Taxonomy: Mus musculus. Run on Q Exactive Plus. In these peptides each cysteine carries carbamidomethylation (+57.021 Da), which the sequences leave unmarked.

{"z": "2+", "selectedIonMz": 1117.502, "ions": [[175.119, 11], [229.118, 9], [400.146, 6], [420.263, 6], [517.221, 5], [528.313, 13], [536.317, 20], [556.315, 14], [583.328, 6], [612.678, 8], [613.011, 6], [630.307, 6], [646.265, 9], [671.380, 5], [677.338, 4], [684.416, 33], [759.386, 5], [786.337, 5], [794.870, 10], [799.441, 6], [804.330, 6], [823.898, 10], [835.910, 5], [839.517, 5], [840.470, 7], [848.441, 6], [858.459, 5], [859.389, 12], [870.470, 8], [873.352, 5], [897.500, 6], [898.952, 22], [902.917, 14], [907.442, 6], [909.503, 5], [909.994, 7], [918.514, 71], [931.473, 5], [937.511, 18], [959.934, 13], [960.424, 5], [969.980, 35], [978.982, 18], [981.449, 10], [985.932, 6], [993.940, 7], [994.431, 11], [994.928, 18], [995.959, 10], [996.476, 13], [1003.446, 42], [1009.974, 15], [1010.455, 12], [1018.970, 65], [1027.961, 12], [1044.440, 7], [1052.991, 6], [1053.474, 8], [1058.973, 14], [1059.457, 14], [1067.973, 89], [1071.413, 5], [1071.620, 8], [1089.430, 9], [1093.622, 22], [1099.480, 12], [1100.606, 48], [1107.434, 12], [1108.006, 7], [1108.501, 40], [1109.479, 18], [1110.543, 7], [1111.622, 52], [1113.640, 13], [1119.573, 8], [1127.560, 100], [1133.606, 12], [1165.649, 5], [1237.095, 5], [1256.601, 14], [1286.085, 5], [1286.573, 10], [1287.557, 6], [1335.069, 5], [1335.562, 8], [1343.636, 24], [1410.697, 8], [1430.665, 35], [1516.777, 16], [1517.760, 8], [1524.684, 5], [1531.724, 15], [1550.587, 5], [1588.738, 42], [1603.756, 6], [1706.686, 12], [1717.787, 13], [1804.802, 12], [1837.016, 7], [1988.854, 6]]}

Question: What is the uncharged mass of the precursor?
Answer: 2232.989 Da, obtained as 2 × (m/z − 1.00728).

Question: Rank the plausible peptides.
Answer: VESNSEGTSSEPCADRPNAVK, very high, 99%

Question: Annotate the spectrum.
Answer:
ion	m/z
y_5	528.313
y_6	684.416
y_7	799.441
y_8	870.470
y_10	1127.560
y_11	1256.601
y_12	1343.636
y_13	1430.665
y_14	1531.724
y_15	1588.738
y_15 2+	794.870
y_16	1717.787
y_16 2+	859.389
y_17	1804.802
y_17 2+	902.917
y_18 2+	959.934
y_19 2+	1003.446
y_20 2+	1067.973
b_2	229.118
b_5	517.221
b_6	646.265
b_8	804.330
b_11	1107.434
b_15	1550.587
b_16	1706.686
b_19	1988.854
b_19 2+	994.928
b_20 2+	1044.440
y_10-NH3	1110.543
y_19-H2O 2+	994.431
y_20-H2O 2+	1058.973
y_20-NH3 2+	1059.457
b_8-H2O	786.337
b_9-H2O	873.352
b_11-H2O	1089.430
p-H2O 2+	1108.501
y_18 2+ isotope	960.424

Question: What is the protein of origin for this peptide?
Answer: POU domain, class 5, transcription factor 1 (Pou5f1, P20263), residues 98 to 118.